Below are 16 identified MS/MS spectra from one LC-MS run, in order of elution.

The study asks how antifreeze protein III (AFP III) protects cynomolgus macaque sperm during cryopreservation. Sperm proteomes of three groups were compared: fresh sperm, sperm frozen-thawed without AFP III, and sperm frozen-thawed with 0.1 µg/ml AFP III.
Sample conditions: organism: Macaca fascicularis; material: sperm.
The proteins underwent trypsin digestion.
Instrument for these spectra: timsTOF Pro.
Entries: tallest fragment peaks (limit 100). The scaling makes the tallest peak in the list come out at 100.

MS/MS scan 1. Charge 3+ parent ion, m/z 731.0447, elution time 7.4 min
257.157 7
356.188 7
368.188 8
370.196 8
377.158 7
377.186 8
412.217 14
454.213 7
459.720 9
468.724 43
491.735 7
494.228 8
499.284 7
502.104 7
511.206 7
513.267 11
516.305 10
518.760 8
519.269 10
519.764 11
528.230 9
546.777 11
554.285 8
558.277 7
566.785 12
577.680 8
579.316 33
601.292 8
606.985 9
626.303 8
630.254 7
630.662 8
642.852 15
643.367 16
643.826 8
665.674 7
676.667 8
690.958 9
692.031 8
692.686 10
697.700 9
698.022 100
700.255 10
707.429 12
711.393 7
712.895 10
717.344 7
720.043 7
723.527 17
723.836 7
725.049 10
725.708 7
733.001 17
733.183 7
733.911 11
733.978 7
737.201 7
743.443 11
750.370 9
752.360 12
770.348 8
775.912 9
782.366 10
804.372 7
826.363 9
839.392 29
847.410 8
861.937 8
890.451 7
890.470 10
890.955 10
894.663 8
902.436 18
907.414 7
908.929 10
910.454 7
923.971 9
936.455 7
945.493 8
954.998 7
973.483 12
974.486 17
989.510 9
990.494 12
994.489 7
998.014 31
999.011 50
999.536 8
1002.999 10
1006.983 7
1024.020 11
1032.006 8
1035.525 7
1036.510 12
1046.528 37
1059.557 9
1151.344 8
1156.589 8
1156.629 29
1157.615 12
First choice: VPSQTQEHKPSTQNLQLQK
Assignment confidence: 99%
Could also be: none found
Explained intensity: 35%; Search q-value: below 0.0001
Peak assignments: 698.022 y18^3, 1046.528 y18^2, 998.014 y17^2, 1156.629 y10, 902.436 b16^2, 642.852 y11^2, 412.217 b4, 752.360 b7-H2O, 566.785 b10^2, 513.267 b5, 743.443 y6, 516.305 y4, 725.049 parent-H2O^3, 890.470 y15^2, 989.510 y17-NH3^2, 1059.557 y9, 775.912 y13^2, 601.292 b11-H2O^2, 945.493 y16-H2O^2, 454.213 b8^2, 665.674 y17^3, 907.414 b8, 711.393 y12^2, 558.277 b10-NH3^2, 499.284 y4-NH3, 1035.525 b9, 356.188 QNL internal

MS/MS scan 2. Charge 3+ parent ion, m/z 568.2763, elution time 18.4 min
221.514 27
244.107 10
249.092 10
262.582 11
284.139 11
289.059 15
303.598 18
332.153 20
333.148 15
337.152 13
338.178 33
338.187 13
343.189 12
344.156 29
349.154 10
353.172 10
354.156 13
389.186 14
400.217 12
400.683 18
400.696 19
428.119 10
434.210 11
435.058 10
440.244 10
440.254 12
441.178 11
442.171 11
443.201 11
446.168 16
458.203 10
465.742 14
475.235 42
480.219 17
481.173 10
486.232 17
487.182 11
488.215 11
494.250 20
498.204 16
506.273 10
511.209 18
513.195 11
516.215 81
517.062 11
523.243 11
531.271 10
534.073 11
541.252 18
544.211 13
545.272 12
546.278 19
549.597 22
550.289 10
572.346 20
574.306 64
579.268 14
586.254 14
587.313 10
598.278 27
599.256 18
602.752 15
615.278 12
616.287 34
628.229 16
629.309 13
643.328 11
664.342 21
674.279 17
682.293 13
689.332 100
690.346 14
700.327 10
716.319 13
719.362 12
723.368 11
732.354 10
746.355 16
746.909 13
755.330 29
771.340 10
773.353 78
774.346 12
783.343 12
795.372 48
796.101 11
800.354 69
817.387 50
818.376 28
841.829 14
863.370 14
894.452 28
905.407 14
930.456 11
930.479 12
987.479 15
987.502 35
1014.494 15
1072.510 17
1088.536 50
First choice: GHAYSVTGLQDVHYR
Assignment confidence: 99%
Could also be: none found
Explained intensity: 42%; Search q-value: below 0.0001
Peak assignments: 689.332 y5, 516.215 b5, 773.353 b8, 800.354 y6-NH3, 574.306 y4, 817.387 y6, 1088.536 y9, 475.235 y3, 987.502 y8, 755.330 b8-H2O, 494.250 y8^2, 400.683 y6-NH3^2, 480.219 QDVH internal, 498.204 b5-H2O, 746.355 y13-NH3^2, 1014.494 b10, 465.742 y7^2, 629.309 y11-NH3^2, 338.187 y2, 716.319 b7, 719.362 y12^2, 615.278 b6, 930.479 y7, 400.217 TGLQ internal, 458.203 y3-NH3

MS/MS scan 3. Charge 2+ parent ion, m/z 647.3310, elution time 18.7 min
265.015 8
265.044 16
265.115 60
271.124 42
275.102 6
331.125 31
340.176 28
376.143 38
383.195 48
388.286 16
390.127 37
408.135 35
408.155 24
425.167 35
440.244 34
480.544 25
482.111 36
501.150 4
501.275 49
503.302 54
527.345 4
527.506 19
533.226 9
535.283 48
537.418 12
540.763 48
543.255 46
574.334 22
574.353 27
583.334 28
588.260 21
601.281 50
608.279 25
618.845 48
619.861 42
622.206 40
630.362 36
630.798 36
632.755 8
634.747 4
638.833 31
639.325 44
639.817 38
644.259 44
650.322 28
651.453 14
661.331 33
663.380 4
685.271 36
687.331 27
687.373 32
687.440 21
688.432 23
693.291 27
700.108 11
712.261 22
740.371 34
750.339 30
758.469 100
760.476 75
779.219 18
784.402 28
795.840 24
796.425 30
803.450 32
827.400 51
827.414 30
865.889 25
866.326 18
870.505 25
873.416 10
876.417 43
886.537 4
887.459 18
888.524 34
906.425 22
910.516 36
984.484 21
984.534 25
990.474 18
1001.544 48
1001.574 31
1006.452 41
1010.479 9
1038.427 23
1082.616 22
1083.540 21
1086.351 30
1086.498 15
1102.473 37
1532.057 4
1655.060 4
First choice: EYDQALADLKK
Assignment confidence: 90%
Could also be: none found
Explained intensity: 15%; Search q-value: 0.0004
Peak assignments: 758.469 y7, 265.115 a2, 390.127 b3-H2O, 408.135 b3, 638.833 parent-NH3^2, 1001.574 y9, 574.353 y5, 984.534 y9-NH3, 687.440 y6, 388.286 y3, 275.102 b2-H2O, 886.537 y8

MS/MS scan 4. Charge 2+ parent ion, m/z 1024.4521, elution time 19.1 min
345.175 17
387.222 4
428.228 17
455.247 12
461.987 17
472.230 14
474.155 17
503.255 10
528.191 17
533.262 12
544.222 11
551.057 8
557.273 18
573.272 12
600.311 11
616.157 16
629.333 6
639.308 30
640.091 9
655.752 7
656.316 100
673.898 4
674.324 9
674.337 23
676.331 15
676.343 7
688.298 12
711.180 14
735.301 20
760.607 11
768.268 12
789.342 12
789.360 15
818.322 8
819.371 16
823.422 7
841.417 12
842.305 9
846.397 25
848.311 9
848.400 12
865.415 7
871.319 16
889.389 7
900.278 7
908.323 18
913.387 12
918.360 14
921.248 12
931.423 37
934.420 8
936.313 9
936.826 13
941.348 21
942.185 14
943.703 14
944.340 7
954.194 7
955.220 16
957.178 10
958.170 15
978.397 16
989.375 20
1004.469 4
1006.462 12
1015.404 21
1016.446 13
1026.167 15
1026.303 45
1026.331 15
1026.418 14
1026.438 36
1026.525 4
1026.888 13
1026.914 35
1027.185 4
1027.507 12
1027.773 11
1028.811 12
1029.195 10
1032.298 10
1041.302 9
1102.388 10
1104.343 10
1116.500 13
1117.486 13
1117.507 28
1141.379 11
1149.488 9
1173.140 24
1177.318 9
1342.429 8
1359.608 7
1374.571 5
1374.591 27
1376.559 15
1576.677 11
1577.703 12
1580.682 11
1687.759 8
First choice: AATDITTPC[Carbamidomethyl]PSSPESPSSSR
Assignment confidence: 90%
Could also be: none found
Explained intensity: 18%; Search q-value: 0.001
Peak assignments: 656.316 b7-H2O, 931.423 b9, 1117.507 y11, 1374.591 y13, 846.397 y8, 674.337 b7, 533.262 y5, 1576.677 y15

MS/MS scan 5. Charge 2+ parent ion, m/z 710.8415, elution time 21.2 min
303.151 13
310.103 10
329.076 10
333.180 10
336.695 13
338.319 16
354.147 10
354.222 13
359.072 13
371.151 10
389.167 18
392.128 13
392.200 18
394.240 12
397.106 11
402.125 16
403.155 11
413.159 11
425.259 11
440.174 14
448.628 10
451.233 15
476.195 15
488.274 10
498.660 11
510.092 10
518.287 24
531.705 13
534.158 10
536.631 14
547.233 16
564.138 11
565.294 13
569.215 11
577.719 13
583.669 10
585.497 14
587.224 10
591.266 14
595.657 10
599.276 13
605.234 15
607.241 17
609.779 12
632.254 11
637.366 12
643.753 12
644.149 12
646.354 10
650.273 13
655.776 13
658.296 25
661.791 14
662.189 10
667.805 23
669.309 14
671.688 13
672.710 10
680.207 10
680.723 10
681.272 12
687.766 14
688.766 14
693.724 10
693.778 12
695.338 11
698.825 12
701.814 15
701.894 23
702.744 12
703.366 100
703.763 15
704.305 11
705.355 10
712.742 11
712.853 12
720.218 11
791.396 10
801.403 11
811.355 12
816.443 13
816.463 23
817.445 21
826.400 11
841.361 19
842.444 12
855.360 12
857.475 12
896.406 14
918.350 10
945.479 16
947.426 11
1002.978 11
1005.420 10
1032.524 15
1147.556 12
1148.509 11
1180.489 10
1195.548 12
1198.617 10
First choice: SSVDSEIGQTEIR
Assignment confidence: 99%
Could also be: none found
Explained intensity: 20%; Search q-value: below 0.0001
Peak assignments: 703.366 y6, 518.287 y4, 816.463 y7, 389.167 b4, 945.479 y8, 476.195 b5, 605.234 b6, 1032.524 y9, 1147.556 y10, 371.151 b4-H2O, 646.354 y5, 587.224 b6-H2O

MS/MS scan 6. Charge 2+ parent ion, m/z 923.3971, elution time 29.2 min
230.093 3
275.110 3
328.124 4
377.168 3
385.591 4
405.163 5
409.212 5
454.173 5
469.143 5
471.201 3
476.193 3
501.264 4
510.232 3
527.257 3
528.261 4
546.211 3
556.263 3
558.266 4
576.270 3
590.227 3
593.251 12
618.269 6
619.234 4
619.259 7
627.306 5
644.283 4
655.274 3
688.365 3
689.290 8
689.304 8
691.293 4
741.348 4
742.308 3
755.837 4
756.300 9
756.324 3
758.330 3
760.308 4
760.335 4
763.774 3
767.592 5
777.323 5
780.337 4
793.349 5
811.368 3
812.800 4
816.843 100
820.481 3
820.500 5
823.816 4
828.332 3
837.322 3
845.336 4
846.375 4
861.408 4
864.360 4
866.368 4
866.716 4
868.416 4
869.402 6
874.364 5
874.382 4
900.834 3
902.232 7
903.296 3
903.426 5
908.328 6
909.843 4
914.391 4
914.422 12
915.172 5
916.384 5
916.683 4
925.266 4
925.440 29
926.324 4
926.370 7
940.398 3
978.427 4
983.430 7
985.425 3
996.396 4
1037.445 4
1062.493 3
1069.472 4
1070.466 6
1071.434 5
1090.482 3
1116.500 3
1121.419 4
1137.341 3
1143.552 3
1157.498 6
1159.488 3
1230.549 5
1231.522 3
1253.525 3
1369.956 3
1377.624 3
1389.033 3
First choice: VNPC[Carbamidomethyl]FASSNIYSDSER
Assignment confidence: 99%
Could also be: none found
Explained intensity: 32%; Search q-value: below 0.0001
Peak assignments: 816.843 y14^2, 593.251 y5, 689.304 b6, 983.430 y8, 1157.498 y10, 869.402 y7, 1070.466 y9, 618.269 b5, 454.173 b4-NH3, 914.391 parent-H2O^2, 476.193 PC[Carbamidomethyl]FA internal, 1090.482 b10, 471.201 b4, 758.330 b7-H2O, 1062.493 a10, 756.324 y6

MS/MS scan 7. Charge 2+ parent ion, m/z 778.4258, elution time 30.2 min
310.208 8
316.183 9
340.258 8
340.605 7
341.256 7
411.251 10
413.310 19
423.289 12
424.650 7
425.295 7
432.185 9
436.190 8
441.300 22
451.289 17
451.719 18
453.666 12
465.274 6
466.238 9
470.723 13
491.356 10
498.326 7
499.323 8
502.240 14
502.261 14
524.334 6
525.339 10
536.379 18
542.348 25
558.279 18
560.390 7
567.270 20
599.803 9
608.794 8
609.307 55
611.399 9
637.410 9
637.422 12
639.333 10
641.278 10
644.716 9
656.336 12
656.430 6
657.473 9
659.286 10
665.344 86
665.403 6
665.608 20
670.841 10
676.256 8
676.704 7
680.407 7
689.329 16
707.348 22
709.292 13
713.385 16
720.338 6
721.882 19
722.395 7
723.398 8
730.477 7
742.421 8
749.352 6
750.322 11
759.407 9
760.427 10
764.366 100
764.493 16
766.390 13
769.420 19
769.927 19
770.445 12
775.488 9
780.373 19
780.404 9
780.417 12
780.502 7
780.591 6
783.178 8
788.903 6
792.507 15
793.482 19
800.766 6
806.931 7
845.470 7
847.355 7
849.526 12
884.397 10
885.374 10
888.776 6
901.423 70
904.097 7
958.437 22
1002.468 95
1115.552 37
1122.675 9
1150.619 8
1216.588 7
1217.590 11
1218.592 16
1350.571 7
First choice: LILTLTHGTAVC[Carbamidomethyl]TR
Assignment confidence: 99%
Could also be: none found
Explained intensity: 49%; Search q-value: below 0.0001
Peak assignments: 764.366 y7, 1002.468 y9, 665.344 y12^2, 901.423 y8, 1115.552 y10, 441.300 b4, 707.348 y6, 721.882 y13^2, 769.927 parent-NH3^2, 413.310 a4, 769.420 parent-H2O^2, 536.379 b5-H2O, 558.279 y10^2, 689.329 y6-H2O, 713.385 y13-NH3^2, 764.493 a7, 792.507 b7, 849.526 b8, 656.336 y12-H2O^2, 423.289 b4-H2O, 637.422 b6-H2O, 884.397 y8-NH3, 316.183 TLT internal, 599.803 y11-H2O^2, 432.185 TAVC[Carbamidomethyl] internal, 436.190 y3, 340.258 b3, 608.794 y11^2, 1216.588 y11

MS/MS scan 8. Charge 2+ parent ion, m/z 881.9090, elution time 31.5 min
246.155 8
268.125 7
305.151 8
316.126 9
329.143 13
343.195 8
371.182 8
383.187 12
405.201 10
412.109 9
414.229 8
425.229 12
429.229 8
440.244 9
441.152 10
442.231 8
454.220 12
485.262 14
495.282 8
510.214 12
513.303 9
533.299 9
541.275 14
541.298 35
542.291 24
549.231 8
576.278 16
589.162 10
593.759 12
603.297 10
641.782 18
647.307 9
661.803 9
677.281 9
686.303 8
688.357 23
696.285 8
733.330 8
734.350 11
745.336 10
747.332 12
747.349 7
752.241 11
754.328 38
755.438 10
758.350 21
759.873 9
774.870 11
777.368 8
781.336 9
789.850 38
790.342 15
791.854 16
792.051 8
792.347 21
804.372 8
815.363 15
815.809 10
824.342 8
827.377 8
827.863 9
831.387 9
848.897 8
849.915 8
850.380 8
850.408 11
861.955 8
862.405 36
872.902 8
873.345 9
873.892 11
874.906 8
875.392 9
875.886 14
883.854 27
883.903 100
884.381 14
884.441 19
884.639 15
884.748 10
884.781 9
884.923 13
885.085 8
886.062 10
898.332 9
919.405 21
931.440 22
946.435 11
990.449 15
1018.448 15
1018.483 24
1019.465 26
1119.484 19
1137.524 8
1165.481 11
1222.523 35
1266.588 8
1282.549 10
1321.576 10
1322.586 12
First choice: ALAGEVGM[Oxidation]SNELDDVAR
Assignment confidence: 99%
Could also be: none found
Explained intensity: 23%; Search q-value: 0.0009
Peak assignments: 789.850 y15^2, 754.328 y14^2, 1222.523 y11, 541.298 b6, 1018.483 y9, 688.357 y6, 931.440 y8, 1322.586 y12 13C, 946.435 b10, 745.336 y14-H2O^2, 1321.576 y12, 781.336 y15-NH3^2, 513.303 a6, 246.155 y2, 442.231 b5, 849.915 parent-CH4SO^2, 872.902 parent-H2O^2, 414.229 a5

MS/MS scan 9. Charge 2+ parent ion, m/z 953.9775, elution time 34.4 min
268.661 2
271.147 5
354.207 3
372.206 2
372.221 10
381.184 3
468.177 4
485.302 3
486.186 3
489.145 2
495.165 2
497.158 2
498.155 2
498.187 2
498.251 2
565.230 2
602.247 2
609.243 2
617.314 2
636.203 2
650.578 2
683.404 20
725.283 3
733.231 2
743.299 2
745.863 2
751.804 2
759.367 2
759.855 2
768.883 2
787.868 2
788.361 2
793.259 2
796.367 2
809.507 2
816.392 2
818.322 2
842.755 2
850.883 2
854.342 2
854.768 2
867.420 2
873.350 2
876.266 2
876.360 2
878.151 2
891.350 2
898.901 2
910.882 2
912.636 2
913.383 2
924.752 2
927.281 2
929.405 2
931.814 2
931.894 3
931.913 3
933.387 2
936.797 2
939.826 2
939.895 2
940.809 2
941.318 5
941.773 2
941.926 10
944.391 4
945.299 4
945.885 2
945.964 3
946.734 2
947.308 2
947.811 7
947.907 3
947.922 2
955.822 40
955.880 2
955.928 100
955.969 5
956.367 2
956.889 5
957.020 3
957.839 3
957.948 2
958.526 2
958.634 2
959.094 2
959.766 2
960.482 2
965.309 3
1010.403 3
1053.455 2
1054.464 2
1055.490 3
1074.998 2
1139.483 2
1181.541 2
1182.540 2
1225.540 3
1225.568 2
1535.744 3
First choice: RNPEPWETVDPTIPQK
Assignment confidence: 90%
Could also be: none found
Explained intensity: 12%; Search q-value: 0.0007
Peak assignments: 683.404 y6, 372.221 y3, 271.147 b2, 485.302 y4, 1535.744 b13, 759.855 b13-NH3^2, 867.420 y15-NH3^2, 759.367 b13-H2O^2

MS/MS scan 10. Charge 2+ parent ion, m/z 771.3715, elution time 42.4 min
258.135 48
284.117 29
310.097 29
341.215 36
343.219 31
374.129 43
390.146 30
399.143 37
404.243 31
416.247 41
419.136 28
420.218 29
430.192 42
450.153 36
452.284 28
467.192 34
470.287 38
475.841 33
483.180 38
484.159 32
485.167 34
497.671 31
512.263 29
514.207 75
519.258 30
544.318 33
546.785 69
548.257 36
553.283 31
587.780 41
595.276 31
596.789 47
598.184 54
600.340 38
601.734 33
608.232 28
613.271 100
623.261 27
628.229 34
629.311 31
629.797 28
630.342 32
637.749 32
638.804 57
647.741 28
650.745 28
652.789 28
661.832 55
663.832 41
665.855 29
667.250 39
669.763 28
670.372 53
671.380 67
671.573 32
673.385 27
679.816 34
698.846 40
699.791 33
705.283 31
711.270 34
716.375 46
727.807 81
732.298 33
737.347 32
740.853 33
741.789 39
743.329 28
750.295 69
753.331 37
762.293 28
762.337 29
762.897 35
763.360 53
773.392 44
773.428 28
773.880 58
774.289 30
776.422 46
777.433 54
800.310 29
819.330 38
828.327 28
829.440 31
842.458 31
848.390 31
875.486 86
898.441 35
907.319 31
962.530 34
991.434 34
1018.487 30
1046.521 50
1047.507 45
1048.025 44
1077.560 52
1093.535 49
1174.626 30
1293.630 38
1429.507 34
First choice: FTTDDSVC[Carbamidomethyl]VLGISK
Assignment confidence: 90%
Could also be: none found
Explained intensity: 12%; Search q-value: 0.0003
Peak assignments: 875.486 y8, 638.804 y12-NH3^2, 1077.560 y10, 596.789 y11^2, 776.422 y7, 587.780 y11-H2O^2, 667.250 b6, 1293.630 y12, 962.530 y9, 404.243 y4

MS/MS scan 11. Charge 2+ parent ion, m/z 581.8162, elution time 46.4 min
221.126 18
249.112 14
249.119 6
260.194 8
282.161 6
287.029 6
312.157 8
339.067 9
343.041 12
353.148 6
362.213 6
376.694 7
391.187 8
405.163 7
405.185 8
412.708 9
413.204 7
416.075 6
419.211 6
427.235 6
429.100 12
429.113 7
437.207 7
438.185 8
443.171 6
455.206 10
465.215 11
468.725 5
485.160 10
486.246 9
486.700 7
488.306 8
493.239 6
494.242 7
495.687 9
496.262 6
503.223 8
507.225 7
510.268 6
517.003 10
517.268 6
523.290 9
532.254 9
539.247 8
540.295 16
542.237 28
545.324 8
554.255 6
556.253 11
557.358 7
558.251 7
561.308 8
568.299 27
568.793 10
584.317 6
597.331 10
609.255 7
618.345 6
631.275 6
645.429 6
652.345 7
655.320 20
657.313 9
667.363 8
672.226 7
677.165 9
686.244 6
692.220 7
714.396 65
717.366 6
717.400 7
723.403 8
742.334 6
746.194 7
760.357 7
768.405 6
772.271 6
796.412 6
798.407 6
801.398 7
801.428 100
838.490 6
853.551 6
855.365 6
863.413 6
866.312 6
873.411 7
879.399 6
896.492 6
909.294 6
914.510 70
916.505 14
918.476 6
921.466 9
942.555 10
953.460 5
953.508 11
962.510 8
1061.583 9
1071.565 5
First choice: TFLSPEEVLK
Assignment confidence: 99%
Could also be: none found
Explained intensity: 31%; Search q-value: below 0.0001
Peak assignments: 801.428 y7, 914.510 y8, 714.396 y6, 221.126 a2, 455.206 PEEV internal, 1061.583 y9, 657.313 b6-H2O, 260.194 y2, 488.306 y4, 249.119 b2, 443.171 SPEE internal, 896.492 y8-H2O

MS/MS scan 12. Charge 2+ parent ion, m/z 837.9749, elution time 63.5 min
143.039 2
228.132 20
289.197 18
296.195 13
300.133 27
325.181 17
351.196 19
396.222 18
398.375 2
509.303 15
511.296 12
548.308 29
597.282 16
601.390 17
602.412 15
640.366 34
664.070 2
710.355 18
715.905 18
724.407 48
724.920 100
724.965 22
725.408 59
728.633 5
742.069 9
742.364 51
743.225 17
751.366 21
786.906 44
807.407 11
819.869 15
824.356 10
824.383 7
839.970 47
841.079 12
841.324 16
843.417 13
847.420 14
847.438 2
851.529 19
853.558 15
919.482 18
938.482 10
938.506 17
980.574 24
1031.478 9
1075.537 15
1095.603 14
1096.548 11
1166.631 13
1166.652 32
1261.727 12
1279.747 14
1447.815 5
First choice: LNPALADELHSLLIR
Assignment confidence: 99%
Could also be: none found
Explained intensity: 35%; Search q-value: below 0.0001
Peak assignments: 724.407 y13^2, 640.366 y11^2, 1166.652 y10, 548.308 y9^2, 980.574 y8, 228.132 b2, 851.529 y7, 396.222 b4, 715.905 y13-NH3^2, 919.482 b9-H2O, 601.390 y5, 325.181 b3, 597.282 PALADE internal, 509.303 b5, 1279.747 y11, 1095.603 y9, 1261.727 y11-H2O, 1447.815 y13

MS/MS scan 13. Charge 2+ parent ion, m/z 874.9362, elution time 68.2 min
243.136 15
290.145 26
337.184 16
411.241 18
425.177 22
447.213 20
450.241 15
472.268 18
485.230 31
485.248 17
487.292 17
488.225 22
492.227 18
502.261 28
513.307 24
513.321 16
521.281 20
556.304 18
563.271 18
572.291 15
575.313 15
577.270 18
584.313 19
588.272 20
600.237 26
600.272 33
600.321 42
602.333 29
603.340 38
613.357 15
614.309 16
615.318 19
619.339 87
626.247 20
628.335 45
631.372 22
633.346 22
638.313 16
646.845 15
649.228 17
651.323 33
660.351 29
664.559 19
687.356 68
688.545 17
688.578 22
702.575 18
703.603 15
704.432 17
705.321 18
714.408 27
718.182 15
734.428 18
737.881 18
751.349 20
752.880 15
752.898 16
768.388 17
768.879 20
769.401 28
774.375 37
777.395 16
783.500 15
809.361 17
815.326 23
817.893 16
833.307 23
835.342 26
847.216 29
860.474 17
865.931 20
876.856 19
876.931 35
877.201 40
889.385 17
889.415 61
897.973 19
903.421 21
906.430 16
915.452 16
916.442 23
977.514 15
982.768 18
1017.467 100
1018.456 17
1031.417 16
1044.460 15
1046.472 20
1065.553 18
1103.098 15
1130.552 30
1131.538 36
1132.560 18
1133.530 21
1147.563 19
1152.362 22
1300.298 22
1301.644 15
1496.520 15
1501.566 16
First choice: TLFSAVLQDSSPAAWR
Assignment confidence: 90%
Could also be: none found
Explained intensity: 24%; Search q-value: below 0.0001
Peak assignments: 1017.467 y9, 619.339 b6, 687.356 y6, 889.415 y8, 600.321 y5, 774.375 y7, 1130.552 y10, 502.261 b5-H2O, 714.408 b7-H2O, 865.931 parent-H2O^2, 615.318 y11^2, 1132.560 b11-NH3, 860.474 b8

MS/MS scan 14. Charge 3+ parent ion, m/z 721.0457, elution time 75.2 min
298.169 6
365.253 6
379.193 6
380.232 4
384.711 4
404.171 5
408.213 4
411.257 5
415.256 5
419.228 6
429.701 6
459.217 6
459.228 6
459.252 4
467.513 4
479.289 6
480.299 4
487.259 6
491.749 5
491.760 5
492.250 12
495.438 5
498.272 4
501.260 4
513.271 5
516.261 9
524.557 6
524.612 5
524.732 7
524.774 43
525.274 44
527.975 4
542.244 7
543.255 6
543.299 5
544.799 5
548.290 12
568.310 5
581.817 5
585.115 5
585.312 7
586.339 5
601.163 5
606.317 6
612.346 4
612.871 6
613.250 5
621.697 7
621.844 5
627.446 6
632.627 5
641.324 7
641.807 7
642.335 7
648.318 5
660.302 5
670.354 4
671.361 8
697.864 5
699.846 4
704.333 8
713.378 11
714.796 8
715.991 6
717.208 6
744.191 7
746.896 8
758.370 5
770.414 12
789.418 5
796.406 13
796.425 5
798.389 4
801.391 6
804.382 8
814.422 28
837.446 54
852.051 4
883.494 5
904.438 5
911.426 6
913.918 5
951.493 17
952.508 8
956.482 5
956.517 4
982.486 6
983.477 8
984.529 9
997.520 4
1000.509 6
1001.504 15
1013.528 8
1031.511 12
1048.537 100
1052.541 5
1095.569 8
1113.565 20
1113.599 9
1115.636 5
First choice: TPVLSSQTWLPNPVVYMTK
Assignment confidence: 90%
Could also be: none found
Explained intensity: 46%; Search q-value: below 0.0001
Peak assignments: 1048.537 y9, 837.446 y7, 525.274 y9^2 13C, 524.774 y9^2, 814.422 b8, 951.493 y8, 1031.511 y9-NH3, 713.378 b7, 1113.599 b10, 516.261 y9-NH3^2, 983.477 b9-NH3, 1095.569 b10-H2O, 585.312 b6, 641.324 y5, 379.193 y3, 1000.509 b9, 419.228 y7^2, 982.486 b9-H2O, 298.169 b3, 404.171 SSQT internal, 411.257 b4, 796.425 b8-H2O, 670.354 PNPVVY internal

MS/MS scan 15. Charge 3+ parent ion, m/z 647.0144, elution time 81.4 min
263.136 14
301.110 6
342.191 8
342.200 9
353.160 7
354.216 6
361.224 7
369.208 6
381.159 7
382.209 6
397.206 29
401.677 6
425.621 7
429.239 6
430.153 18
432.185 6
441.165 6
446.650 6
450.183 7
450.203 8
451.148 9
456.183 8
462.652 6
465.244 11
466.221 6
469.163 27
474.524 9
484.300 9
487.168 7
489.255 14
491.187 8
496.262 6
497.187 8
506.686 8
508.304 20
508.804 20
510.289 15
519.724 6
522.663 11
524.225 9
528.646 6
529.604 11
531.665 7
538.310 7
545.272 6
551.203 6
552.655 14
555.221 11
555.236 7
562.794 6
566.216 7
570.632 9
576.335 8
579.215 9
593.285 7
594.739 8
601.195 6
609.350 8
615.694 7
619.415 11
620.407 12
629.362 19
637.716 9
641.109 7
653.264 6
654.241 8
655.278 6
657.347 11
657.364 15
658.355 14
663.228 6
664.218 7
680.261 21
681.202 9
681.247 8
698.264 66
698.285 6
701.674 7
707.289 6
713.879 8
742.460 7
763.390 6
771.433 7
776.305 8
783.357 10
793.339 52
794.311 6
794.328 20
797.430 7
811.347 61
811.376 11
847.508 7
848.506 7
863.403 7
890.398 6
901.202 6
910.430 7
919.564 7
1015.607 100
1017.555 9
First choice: EGDQGPNIIPADIIFIVK
Assignment confidence: 90%
Could also be: none found
Explained intensity: 45%; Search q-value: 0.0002
Peak assignments: 1015.607 y9, 698.264 b7, 811.347 b8, 793.339 b8-H2O, 397.206 IPAD internal, 469.163 b5-H2O, 680.261 b7-H2O, 508.804 y9^2 13C, 794.328 b8-NH3, 508.304 y9^2, 430.153 b4, 510.289 PADII internal, 619.415 y5, 783.357 a8, 342.200 DII internal, 681.247 b7-NH3, 487.168 b5, 566.216 b6-H2O, 848.506 y7 13C, 847.508 y7, 301.110 GDQ internal

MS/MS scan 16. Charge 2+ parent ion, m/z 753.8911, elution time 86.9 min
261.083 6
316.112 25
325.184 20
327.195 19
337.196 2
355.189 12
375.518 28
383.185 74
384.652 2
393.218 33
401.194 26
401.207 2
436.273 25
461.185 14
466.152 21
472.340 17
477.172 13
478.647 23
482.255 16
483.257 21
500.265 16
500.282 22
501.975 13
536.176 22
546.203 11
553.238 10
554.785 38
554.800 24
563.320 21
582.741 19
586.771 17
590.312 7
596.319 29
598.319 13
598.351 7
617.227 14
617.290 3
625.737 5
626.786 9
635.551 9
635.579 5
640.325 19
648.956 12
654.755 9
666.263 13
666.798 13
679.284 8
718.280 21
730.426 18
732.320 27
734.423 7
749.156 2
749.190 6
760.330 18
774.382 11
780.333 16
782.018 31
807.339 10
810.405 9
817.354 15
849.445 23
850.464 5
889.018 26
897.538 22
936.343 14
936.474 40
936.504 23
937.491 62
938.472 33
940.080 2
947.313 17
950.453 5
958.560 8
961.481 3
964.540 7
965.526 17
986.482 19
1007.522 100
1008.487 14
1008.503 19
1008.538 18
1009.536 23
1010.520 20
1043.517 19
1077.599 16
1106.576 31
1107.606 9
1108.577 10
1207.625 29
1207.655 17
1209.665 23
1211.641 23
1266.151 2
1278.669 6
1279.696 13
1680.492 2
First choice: DLATVASDMMVLLK
Assignment confidence: 99%
Could also be: none found
Explained intensity: 21%; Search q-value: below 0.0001
Peak assignments: 1007.522 y9, 383.185 b4-H2O, 1106.576 y10, 936.504 y8, 849.445 y7, 640.325 b7-H2O, 1207.655 y11, 472.340 y4, 500.265 b5, 482.255 b5-H2O, 734.423 y6, 1278.669 y12, 401.207 b4